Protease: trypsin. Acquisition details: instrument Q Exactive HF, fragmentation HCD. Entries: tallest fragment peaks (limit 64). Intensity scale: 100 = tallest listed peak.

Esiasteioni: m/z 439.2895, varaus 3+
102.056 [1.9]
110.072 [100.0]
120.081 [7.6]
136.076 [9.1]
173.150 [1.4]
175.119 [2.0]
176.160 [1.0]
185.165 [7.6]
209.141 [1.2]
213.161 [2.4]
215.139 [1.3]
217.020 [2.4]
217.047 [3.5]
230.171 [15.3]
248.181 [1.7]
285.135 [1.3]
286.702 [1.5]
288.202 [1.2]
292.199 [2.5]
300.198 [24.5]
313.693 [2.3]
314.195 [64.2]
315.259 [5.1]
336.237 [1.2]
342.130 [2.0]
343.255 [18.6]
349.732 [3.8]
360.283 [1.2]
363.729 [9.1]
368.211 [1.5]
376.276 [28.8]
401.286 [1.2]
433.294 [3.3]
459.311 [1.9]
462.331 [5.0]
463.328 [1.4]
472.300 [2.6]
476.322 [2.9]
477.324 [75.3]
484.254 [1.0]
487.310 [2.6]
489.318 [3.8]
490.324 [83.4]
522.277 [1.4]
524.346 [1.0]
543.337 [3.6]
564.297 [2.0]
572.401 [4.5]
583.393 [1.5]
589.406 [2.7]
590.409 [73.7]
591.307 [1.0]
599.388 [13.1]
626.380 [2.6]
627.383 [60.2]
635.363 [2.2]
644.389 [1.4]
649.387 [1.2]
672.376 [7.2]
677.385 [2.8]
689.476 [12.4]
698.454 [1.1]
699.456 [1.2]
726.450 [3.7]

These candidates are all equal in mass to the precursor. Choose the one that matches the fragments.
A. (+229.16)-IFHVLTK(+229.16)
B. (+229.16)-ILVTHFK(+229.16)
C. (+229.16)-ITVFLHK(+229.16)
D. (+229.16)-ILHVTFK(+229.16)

Answer A: (+229.16)-IFHVLTK(+229.16). Series b and y, matched ions: 11 for A, 3 for B, 3 for C and 3 for D.

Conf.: secure, 99%
Assigned peaks:
- Imm-H, 110.072
- Imm-F, 120.081
- internal VL-CO, 185.165
- internal VL, 213.161
- internal LT, 215.139
- whole tag, 230.171
- internal FH, 285.135
- y3-H2O^2+, 286.702
- b3^2+, 314.195
- a1, 315.259
- y4-H2O^2+, 336.237
- b1, 343.255
- b4^2+, 363.729
- y1, 376.276
- y2-H2O, 459.311
- a2, 462.331
- y2, 477.324
- y6^2+, 487.310
- b2, 490.324
- y3-H2O, 572.401
- y3, 590.409
- a3, 599.388
- b3, 627.383
- y4, 689.476
- a4, 698.454
- b4, 726.450